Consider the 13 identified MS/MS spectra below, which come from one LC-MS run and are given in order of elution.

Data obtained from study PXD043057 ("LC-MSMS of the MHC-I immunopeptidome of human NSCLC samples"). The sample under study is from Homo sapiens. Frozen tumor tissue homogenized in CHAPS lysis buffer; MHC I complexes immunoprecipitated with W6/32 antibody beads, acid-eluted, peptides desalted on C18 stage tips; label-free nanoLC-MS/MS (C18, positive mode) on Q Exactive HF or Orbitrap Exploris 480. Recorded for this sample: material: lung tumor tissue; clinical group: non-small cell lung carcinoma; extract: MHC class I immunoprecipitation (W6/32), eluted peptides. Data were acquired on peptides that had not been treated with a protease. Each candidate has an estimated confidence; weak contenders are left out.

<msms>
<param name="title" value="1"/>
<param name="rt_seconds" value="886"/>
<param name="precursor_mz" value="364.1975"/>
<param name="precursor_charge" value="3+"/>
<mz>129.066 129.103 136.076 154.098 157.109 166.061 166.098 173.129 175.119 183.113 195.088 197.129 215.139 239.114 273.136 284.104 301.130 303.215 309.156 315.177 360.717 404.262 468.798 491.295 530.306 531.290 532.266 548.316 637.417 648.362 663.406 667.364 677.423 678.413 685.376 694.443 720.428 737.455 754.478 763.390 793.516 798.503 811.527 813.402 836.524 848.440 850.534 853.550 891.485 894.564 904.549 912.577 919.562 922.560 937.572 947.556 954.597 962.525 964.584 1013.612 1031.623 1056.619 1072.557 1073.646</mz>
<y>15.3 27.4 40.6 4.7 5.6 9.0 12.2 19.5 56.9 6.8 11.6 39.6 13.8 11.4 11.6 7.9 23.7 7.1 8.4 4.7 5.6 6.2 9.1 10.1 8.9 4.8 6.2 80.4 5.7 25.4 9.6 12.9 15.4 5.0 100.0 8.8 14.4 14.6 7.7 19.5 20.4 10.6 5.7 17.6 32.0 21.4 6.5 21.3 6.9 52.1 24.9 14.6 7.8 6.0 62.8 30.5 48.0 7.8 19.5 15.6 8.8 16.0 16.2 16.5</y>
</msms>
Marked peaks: y1 (175.119), y5 (648.362), y6 (763.390), y7 (891.485), y8 (962.525), y1-18 (157.109), y4-17 (532.266)
What it could be:
* QAKDVSRMR (confidence 0.90)
Molecular formula: C43H79N17O14S
Another precursor seems to contribute: EIYHGSTKR (3+), giving y2 (303.215), y3 (404.262), y4 (491.295), y5 (548.316), y6 (685.376), y7 (848.440)

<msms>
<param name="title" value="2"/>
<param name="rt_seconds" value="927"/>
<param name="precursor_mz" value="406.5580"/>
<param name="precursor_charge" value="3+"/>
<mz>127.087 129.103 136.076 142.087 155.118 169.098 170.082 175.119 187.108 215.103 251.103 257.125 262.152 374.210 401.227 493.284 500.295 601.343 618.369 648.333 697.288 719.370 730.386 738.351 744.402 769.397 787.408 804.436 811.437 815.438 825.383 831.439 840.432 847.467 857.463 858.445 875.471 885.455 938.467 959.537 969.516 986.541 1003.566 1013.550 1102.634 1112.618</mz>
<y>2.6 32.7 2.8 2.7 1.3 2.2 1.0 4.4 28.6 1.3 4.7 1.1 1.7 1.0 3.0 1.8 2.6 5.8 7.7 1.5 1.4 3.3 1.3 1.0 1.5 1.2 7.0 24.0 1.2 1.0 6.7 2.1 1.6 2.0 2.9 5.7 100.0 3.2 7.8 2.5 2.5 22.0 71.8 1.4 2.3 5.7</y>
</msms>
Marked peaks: y1 (175.119), y2 (262.152), y5 (618.369), y6^2 (374.210), y7 (804.436), y8 (875.471), y9 (1003.566), y10 (1102.634), b2 (215.103), y3-17 (401.227), y4-17 (500.295), y5-17 (601.343), y6-17 (730.386), y7-17 (787.408), y8-18 (857.463), y8-17 (858.445), y9-17 (986.541), y9-18^2 (493.284), a2 (187.108)
What it could be:
* DVKAGETVRSR (confidence 0.99)
Molecular formula: C49H88N18O18

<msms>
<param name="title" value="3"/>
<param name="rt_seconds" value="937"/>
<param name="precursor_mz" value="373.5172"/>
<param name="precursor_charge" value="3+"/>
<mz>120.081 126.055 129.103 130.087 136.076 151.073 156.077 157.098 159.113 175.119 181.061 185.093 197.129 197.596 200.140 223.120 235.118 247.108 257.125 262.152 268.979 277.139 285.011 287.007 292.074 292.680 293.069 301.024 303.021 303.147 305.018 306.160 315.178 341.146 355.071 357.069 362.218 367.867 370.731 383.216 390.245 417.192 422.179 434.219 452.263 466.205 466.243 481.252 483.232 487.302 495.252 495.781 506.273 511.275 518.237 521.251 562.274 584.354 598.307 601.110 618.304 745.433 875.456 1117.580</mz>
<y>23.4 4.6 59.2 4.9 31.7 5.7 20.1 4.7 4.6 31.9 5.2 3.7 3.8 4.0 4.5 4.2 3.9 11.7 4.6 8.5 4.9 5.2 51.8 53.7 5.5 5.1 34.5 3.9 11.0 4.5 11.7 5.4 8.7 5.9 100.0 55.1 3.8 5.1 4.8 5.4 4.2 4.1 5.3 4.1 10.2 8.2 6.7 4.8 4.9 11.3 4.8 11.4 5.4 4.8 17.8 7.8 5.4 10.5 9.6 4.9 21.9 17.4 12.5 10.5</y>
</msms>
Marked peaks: y1 (175.119), y2 (306.160), y3 (434.219), y4 (521.251), y5 (618.304), y7 (875.456), y8^2 (495.252), y3-17 (417.192), b4-18 (483.232)
What it could be:
* ENTRPSQMR (confidence 0.90)
Molecular formula: C43H75N17O16S

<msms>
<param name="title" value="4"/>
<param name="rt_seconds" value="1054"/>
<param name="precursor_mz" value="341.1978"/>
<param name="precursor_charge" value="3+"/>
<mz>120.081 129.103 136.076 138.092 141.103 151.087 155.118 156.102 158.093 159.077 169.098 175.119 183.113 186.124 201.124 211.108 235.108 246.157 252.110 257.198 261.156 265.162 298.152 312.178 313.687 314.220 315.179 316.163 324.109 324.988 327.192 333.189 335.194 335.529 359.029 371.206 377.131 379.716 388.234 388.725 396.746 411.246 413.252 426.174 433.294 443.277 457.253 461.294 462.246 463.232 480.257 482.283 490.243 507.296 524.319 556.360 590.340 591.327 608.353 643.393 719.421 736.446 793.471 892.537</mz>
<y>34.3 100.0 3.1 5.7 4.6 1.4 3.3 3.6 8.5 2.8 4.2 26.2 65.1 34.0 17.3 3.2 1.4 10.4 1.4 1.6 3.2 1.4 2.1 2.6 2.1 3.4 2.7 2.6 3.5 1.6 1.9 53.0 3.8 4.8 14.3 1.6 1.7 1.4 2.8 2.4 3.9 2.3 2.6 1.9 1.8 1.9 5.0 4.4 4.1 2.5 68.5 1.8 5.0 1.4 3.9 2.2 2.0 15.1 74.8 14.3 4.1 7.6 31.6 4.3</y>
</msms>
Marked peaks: y1 (175.119), y2 (246.157), y3 (333.189), y4 (480.257), y5 (608.353), y6 (736.446), y7 (793.471), y7^3 (265.162), y8 (892.537), y1-17 (158.093), y3-18 (315.179), y3-17 (316.163), y4-18 (462.246), y4-17 (463.232), y5-18 (590.340), y5-17 (591.327), y6-17 (719.421), y7-18^2 (388.234), b2-18 (211.108), b5-18 (524.319), b7-18^2 (379.716), a2 (201.124), parent-18^3 (335.194), SA internal (159.077), GK internal (186.124), FS internal (235.108), KK internal (257.198), GKK internal (314.220), F immonium (120.081), parent-18^3 13C (335.529)
What it could be:
* EVGKKFSAR (confidence 0.99)
Molecular formula: C45H76N14O13

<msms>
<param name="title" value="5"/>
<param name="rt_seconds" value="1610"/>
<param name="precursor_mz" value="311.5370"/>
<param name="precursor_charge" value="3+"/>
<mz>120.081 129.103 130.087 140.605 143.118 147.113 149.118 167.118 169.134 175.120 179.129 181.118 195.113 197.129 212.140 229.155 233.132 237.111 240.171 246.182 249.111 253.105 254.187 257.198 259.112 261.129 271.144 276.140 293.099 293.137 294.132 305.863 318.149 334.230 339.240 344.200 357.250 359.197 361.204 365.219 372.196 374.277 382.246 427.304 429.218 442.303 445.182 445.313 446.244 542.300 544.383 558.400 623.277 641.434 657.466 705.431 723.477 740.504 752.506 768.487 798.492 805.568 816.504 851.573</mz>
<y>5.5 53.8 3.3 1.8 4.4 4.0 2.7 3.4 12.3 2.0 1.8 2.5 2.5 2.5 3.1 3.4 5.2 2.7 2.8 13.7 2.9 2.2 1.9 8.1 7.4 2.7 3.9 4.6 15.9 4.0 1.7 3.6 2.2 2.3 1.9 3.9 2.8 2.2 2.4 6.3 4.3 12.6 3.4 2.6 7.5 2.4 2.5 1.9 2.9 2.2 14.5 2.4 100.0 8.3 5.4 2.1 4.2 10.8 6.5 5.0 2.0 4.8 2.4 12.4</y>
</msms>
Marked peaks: y2 (246.182), y3 (374.277), y5 (544.383), y6 (657.466), b2 (276.140), b3^2 (195.113), b4 (446.244), y2-17 (229.155), y3-17 (357.250), y3-17^2 (179.129), y7-64 (740.504), b2-64 (212.140), b2-17 (259.112), b3-17 (372.196), b4-64 (382.246), b4-17 (429.218), b5-17 (542.300), b7-17 (798.492), parent-17^3 (305.863), M[+15.9949]IG internal (318.149), GIKK internal (427.304)
What it could be:
* KM[+15.9949]IGIKKV (confidence 0.99)
Molecular formula: C42H81N11O10S

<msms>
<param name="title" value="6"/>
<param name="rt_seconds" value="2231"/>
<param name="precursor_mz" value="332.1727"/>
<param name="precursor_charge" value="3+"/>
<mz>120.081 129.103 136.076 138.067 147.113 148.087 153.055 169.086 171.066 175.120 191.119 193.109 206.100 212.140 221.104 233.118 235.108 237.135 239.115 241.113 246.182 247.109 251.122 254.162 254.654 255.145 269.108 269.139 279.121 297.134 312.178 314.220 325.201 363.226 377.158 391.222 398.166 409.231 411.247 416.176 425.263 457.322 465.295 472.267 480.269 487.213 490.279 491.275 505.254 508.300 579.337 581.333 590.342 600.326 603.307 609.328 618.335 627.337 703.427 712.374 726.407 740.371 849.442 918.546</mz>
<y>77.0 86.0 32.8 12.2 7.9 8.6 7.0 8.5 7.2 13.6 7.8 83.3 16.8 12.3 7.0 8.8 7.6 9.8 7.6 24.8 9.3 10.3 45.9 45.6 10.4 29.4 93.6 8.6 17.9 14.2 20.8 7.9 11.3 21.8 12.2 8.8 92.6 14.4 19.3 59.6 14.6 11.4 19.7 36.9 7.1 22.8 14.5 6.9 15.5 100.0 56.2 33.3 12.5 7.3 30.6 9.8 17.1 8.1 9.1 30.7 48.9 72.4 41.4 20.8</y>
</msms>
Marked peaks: y2 (255.145), y3 (411.247), y4 (508.300), y4^2 (254.654), y5 (579.337), y6 (726.407), b2 (269.108), b3 (416.176), b4 (487.213), b6 (740.371), y2-18 (237.135), y4-17 (491.275), b3-18 (398.166), a2 (241.113), a6 (712.374), PR internal (254.162), APR internal (325.201), PRH internal (391.222), FAPR internal (472.267), F immonium (120.081)
What it could be:
* HMFAPRHV (confidence 0.99)
Molecular formula: C45H67N15O9S

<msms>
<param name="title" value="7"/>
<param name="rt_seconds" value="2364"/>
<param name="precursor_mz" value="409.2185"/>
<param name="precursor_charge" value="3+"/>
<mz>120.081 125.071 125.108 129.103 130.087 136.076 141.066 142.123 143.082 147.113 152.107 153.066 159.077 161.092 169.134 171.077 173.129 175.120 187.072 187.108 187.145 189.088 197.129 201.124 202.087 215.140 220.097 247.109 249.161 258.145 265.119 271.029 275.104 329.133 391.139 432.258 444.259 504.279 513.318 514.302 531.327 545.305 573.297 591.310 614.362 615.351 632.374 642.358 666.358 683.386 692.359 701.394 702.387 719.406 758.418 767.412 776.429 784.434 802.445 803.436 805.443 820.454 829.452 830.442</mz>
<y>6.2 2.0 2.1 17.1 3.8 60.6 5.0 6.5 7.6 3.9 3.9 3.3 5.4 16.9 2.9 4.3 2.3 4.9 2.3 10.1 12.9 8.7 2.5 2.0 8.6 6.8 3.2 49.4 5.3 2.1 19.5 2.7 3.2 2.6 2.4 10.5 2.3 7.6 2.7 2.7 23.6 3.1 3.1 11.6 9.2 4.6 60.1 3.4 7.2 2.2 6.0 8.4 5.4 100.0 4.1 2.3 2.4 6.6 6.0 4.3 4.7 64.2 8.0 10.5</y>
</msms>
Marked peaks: y1 (147.113), y3 (432.258), y4 (531.327), y5 (632.374), y6 (719.406), y7 (820.454), y1-18 (129.103), y1-17 (130.087), y2-18 (258.145), y4-18 (513.318), y4-17 (514.302), y5-18 (614.362), y5-17 (615.351), y6-18 (701.394), y7-18 (802.445), b2-18 (275.104), a2 (265.119), TS-28 internal (161.092), TS-18 internal (171.077), TV-28 internal (173.129), LT-28 internal (187.145), TS internal (189.088), LT-18 internal (197.129), TV internal (201.124), LT internal (215.140), STVR internal (444.259), Y immonium (136.076)
What it could be:
* EYLTSTVREK (confidence 0.99)
Molecular formula: C53H88N14O19

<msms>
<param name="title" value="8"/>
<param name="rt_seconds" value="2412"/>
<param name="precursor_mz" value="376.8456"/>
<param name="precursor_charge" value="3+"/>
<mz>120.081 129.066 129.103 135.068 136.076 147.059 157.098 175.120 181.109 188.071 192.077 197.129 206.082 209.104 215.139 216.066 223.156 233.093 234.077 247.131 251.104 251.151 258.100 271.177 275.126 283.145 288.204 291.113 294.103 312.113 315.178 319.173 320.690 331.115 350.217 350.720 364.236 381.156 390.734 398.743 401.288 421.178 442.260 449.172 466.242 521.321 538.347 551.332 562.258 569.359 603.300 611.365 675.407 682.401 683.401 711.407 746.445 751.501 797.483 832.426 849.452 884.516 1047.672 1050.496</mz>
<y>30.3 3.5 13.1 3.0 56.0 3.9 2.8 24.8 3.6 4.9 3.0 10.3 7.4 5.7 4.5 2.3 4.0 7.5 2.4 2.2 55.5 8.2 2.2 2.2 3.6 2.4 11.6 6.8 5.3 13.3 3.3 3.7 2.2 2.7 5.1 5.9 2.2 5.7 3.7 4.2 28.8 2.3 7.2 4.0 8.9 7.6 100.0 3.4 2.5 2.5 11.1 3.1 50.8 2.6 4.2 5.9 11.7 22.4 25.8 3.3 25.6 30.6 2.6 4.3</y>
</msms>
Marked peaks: y1 (175.120), y3 (319.173), y4 (466.242), y5 (603.300), a2 (283.145), F immonium (120.081), Y immonium (136.076)
What it could be:
* FYSQHFSGR (confidence 0.95)
Molecular formula: C52H69N15O14
Another precursor seems to contribute: DYCAHHLIR (3+), giving y2 (288.204), y3 (401.288), y4 (538.347), y5 (675.407), y6 (746.445), y7 (849.452)

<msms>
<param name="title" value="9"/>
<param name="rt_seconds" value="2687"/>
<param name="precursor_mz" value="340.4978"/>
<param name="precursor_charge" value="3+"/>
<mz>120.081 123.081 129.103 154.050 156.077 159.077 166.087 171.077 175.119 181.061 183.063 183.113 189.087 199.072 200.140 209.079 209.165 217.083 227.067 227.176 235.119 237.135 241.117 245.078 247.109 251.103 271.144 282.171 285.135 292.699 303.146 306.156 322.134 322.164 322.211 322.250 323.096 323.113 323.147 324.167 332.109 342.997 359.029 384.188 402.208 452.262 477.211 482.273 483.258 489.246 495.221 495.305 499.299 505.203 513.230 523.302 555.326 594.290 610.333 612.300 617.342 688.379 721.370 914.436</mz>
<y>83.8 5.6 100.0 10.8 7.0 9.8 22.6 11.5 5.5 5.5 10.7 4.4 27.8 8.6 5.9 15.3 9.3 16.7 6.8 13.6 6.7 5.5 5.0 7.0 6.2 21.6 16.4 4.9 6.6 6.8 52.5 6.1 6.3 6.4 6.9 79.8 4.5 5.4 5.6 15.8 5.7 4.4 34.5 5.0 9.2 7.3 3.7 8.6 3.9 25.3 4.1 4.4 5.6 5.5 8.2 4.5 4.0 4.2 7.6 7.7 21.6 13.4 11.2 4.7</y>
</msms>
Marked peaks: y1 (166.087), y2 (303.146), y4 (489.246), y5 (617.342), y6 (688.379), b2 (217.083), b3 (332.109), y2-18 (285.135), y8-18 (914.436), b2-18 (199.072), b5-18 (513.230), a2 (189.087), SVH-18 internal (306.156), SVH internal (324.167), KSVH internal (452.262), F immonium (120.081)
What it could be:
* SEDAKSVHF (confidence 0.99)
Molecular formula: C44H66N12O16

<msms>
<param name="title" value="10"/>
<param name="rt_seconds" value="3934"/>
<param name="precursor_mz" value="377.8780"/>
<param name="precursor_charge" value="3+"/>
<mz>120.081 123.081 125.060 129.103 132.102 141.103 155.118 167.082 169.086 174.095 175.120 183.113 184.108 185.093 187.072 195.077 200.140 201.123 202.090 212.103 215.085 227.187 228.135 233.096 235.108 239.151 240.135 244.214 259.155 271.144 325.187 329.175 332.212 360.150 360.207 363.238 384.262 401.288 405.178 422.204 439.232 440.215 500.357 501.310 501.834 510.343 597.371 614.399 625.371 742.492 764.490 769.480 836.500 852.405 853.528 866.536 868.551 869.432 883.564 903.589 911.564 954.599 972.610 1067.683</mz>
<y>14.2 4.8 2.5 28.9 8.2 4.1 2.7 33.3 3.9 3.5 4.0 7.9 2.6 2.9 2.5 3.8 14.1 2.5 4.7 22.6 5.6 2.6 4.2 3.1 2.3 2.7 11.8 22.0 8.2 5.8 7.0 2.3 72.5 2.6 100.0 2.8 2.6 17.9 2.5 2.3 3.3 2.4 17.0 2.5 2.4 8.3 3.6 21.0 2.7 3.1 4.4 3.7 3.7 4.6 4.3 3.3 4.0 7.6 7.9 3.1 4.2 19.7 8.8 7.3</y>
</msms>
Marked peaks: y1 (132.102), y3 (401.288), y4 (500.357), y5 (614.399), y6 (742.492), y3-17 (384.262), y5-17 (597.371), y6-17^2 (363.238), y7-18 (853.528), b7-18 (869.432), a2 (233.096)
What it could be:
* EMEKNVRLL (confidence 0.99)
Molecular formula: C48H86N14O15S

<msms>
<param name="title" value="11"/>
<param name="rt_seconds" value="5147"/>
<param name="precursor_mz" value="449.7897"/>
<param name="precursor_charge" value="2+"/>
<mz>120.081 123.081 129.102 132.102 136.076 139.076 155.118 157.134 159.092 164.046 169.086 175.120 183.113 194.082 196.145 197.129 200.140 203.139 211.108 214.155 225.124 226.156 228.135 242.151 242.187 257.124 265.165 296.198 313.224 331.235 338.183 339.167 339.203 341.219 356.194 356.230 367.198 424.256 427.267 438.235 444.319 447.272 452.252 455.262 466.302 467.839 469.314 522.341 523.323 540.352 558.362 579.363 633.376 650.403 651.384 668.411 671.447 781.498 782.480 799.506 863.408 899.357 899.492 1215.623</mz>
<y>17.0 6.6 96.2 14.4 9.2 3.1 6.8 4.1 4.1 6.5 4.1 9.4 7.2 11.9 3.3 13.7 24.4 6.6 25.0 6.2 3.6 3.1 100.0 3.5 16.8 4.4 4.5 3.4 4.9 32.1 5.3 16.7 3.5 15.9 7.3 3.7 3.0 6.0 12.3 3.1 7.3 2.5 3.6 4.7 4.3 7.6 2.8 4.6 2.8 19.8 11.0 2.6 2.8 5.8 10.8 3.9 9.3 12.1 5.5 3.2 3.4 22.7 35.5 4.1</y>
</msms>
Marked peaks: y1 (132.102), y2 (203.139), y3 (331.235), y4 (444.319), y5 (558.362), y6 (671.447), y7 (799.506), b2 (228.135), b3 (341.219), b4 (455.262), y7-17 (782.480), b2-17 (211.108), b4-17 (438.235), a2 (200.140), a3 (313.224), a4 (427.267), QIN internal (356.194), NIK internal (356.230), INIK internal (469.314)
What it could be:
* VQINIKAI (confidence 0.99)
Molecular formula: C41H75N11O11

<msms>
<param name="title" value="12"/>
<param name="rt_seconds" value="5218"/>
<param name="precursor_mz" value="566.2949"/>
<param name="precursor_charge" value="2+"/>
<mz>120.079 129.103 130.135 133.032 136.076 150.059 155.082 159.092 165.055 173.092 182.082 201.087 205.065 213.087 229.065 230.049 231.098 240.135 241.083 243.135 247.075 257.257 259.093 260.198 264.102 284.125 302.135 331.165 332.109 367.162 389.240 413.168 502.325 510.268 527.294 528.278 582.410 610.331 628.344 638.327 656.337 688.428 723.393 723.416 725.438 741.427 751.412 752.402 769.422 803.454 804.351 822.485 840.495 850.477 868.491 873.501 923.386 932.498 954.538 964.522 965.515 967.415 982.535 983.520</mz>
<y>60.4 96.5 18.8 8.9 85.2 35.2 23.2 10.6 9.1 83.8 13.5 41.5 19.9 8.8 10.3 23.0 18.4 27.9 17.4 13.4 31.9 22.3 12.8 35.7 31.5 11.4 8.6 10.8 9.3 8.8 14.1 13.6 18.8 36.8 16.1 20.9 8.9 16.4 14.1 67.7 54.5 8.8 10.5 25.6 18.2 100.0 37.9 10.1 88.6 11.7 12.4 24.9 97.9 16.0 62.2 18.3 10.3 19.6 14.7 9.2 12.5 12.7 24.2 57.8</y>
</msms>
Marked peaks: y1 (150.059), y2 (264.102), y7 (873.501), b2 (259.093), b4 (528.278), b5 (656.337), b6 (769.422), b7 (868.491), b8 (982.535), y2-17 (247.075), b2-18 (241.083), b4-18 (510.268), b5-18 (638.327), b6-18 (751.412), b6-17 (752.402), b7-18 (850.477), b8-18 (964.522), b8-17 (965.515), a2 (231.098), a5 (628.344), a6 (741.427), a7 (840.495), a8 (954.538), ELRQ internal (527.294)
What it could be:
* EELRQLVNM (confidence 0.99)
Molecular formula: C47H82N14O16S
Another precursor seems to contribute: AEEDSVLEKL (2+), giving b2 (201.087), y2 (260.198), y3 (389.240), y4 (502.325), y6 (688.428), y7 (803.454), y8 (932.498)

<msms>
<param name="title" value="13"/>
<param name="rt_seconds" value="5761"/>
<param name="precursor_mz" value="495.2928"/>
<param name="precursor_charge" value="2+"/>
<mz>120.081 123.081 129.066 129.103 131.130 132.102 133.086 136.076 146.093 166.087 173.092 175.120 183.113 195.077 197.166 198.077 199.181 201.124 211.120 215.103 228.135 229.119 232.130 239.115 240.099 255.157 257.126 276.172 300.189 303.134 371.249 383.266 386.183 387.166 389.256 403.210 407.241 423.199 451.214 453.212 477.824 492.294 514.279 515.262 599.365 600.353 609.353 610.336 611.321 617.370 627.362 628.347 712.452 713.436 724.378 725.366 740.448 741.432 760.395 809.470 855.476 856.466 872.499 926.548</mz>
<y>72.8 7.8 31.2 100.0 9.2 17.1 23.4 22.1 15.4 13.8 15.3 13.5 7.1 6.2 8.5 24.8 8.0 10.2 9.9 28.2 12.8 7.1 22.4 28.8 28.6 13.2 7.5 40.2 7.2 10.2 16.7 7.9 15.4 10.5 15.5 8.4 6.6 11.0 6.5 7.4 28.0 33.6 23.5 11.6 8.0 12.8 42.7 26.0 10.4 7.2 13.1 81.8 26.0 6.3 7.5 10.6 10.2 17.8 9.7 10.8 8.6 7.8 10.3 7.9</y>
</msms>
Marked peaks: y2 (232.130), b2 (257.126), b7 (872.499), y2-17 (215.103), b2-18 (239.115), b2-17 (240.099), b3-18 (386.183), b3-17 (387.166), b4-18 (514.279), b4-17 (515.262), b5-18 (627.362), b5-17 (628.347), b6-18 (740.448), b6-17 (741.432), b7-17 (855.476), FKI internal (389.256), F immonium (120.081)
What it could be:
* QQFKILNV (confidence 0.90)
Molecular formula: C46H76N12O12